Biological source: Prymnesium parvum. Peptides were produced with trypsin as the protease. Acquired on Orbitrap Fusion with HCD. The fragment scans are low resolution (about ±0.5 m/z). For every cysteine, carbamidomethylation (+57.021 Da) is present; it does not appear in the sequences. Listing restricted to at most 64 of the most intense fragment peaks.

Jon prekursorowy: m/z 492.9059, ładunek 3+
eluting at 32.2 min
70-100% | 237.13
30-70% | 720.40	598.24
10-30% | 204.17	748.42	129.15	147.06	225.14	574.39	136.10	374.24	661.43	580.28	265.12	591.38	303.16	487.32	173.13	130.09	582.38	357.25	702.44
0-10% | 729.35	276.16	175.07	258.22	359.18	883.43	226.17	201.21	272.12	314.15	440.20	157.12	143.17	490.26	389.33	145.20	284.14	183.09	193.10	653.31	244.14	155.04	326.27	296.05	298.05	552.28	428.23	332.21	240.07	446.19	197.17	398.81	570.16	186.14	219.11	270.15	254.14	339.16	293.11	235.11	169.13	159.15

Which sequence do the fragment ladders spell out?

Precursor at m/z 492.9059 and 3+, hence neutral mass 1475.696 Da.

The y series goes from the C-terminus, and its starting value is water plus a proton (19.018):
y1 147.06: +128.04 = K/Q
y2 204.17: +57.11 = G
y3 303.16: +98.99 = V
y4 374.24: +71.08 = A
y5 487.32: +113.08 = L/I
y6 574.39: +87.07 = S
y7 661.43: +87.04 = S
y8 748.42: +86.99 = S
The whole peptide (MH+) lies 728.28 above the last y ion, matching unidentified residues

b ions in order from the N-terminus, measured from a proton (1.007):
b2 225.14: +224.13 = a gap (could be H + S, in either order)
b3 326.27: +101.13 = T
b(n) 598.24: +271.97 = unidentified residues
b(n) 729.35: +131.11 = M

Combined: (224.13 Da)T(271.97 Da)MSSSLAVG(K/Q). These steps give only the mass of each gap. L is written for L/I.

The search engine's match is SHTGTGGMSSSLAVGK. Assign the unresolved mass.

224.13: SH, 224.091 by calculation
271.97: GTGG, 272.112 by calculation
The whole peptide comes to 1475.704 Da, against 1475.696 measured.

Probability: 99%
Assignments: 129.15 is y1-H2O, 147.06 is y1, 186.14 is y2-H2O, 197.17 is a2, 204.17 is y2, 225.14 is b2, 298.05 is a3, 303.16 is y3, 326.27 is b3, 357.25 is y4-NH3, 374.24 is y4, 440.20 is y9++, 487.32 is y5, 552.28 is b12++, 574.39 is y6, 580.28 is b7-H2O, 598.24 is b7, 661.43 is y7, 729.35 is b8, 748.42 is y8